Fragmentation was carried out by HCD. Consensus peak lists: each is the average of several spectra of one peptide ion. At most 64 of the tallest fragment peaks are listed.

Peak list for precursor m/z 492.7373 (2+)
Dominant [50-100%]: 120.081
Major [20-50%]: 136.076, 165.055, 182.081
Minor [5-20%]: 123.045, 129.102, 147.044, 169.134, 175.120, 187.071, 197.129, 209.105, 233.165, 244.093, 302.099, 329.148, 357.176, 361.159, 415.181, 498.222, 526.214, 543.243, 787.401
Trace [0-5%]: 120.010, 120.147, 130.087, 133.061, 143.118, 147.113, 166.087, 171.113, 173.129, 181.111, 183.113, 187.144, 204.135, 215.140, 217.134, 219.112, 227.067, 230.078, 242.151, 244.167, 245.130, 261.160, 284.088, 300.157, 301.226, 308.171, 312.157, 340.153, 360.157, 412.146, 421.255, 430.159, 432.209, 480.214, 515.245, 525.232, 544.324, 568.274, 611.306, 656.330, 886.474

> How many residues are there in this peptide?
It contains 8 residues.

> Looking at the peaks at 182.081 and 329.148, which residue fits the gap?
Gap: 147.067 | Match: phenylalanine (F) | Residue mass: 147.068

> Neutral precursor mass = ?
983.460 Da, i.e. (m/z − 1.00728) × 2.

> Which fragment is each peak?
120.081 [imm(F)]; 136.076 [imm(Y)]; 182.081 [y1]; 244.093 [DQ internal]; 543.243 [b5]; 329.148 [y2]; 357.176 [DQL internal]; 233.165 [LF-CO internal]; 526.214 [b5-NH3]; 187.071 [GE internal]; 302.099 [GED internal]; 415.181 [b4]; 171.113 [b2]; 261.160 [LF internal]; 525.232 [b5-H2O]; 300.157 [b3]; 430.159 [GEDQ internal]; 143.118 [a2]; 242.151 [QL internal]; 656.330 [b6]; 515.245 [a5]; 284.088 [GED-H2O internal]

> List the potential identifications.
IGEDQLFY (confident, 99%)

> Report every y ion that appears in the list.
y1 and y2.

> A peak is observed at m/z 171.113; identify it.
The signal at m/z 171.113 is annotated b2: the first 2 residues (IG), charge 1+.